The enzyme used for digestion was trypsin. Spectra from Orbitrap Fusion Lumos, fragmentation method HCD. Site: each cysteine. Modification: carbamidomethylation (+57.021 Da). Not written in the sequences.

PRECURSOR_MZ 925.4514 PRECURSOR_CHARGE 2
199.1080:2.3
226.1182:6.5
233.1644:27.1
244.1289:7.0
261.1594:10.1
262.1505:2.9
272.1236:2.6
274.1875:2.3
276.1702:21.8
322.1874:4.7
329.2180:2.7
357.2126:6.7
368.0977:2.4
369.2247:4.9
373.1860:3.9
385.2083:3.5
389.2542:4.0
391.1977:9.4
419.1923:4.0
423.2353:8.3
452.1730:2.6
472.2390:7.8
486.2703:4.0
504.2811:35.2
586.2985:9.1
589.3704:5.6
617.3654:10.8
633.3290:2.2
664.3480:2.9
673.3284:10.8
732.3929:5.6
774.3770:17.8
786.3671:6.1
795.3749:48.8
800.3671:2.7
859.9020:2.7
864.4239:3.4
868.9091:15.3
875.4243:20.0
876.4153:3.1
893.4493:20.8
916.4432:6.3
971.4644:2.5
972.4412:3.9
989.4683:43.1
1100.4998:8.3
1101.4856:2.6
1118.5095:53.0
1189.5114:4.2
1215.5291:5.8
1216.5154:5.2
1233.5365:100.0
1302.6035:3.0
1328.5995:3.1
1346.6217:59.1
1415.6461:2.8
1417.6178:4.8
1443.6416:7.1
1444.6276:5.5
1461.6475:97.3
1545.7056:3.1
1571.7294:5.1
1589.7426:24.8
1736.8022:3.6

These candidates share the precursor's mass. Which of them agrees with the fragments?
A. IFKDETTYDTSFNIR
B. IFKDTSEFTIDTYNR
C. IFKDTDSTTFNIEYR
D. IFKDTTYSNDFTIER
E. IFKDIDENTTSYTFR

IFKDIDENTTSYTFR, option E.

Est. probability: 0.99
Peak labels: 233.16: a2+, 244.13: int. KD, 261.16: b2+, 276.17: int. FK, 322.19: y2+, 357.21: int. KDI, 389.25: b3+, 391.20: int. FKD, 423.24: y3+, 472.24: int. KDID, 486.27: b4-H2O+, 504.28: b4+, 586.30: y4+, 589.37: a5+, 617.37: b5+, 673.33: y5+, 732.39: b6+, 774.38: y6+, 786.37: y13-H2O++, 795.37: y13++, 859.90: y14-H2O++, 868.91: y14++, 875.42: y7+, 916.44: precursor-H2O++, 971.46: y8-H2O+, 972.44: y8-NH3+, 989.47: y8+, 1100.50: y9-H2O+, 1101.49: y9-NH3+, 1118.51: y9+, 1215.53: y10-H2O+, 1216.52: y10-NH3+, 1233.54: y10+, 1328.60: y11-H2O+, 1346.62: y11+, 1443.64: y12-H2O+, 1444.63: y12-NH3+, 1461.65: y12+, 1571.73: y13-H2O+, 1589.74: y13+, 1736.80: y14+